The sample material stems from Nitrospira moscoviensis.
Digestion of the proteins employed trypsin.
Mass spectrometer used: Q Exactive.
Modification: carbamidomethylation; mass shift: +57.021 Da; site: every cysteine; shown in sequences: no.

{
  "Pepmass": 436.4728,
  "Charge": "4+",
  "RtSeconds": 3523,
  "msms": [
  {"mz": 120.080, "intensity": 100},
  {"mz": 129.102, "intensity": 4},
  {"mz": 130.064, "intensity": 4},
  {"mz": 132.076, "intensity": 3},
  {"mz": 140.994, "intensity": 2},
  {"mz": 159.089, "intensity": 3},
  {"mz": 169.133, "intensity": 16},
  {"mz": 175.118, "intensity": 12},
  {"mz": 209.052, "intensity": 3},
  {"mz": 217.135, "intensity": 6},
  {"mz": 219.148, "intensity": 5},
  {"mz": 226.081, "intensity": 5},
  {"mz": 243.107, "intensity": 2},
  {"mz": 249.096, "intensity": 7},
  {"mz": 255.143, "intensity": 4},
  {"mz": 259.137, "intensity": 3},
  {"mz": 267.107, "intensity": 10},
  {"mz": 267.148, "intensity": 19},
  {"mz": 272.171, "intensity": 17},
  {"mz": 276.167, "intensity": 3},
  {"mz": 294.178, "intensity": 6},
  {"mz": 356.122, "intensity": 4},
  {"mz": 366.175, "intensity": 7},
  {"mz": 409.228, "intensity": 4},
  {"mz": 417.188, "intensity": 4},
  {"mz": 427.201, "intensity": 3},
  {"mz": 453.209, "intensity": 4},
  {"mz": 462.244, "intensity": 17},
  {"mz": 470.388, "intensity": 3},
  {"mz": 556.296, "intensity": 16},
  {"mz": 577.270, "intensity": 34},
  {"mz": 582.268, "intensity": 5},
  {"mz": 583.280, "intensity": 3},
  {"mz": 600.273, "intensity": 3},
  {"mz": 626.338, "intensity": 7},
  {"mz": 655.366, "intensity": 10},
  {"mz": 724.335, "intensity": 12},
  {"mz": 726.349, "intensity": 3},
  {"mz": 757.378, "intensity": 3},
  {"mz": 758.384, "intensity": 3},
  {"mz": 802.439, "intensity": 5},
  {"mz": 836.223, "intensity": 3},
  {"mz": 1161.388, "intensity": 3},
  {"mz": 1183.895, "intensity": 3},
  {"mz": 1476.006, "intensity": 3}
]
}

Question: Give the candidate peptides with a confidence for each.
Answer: EHVSFVNQFVFHPR (0.99)

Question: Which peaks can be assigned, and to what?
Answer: y1 +R = 175.118 | y2 +P = 272.171 | y3 +H = 409.228 | y4 +F = 556.296 | y5 +V = 655.366 | y6 +F = 802.439 | b2 +EH = 267.107 | b3 +V = 366.175 | b4 +S = 453.209 | b5 +F = 600.273 | y2-17 = 255.143 | b2-18 = 249.096 | b5-18 = 582.268 | internal NQ = 243.107 | imm. F = 120.080

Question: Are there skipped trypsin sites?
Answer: No site was missed.

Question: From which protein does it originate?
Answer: BNR repeat protein (NITMOv2_0429, A0A0K2G7F3), residues 119 to 132.

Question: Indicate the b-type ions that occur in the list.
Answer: b2, b3, b4 and b5.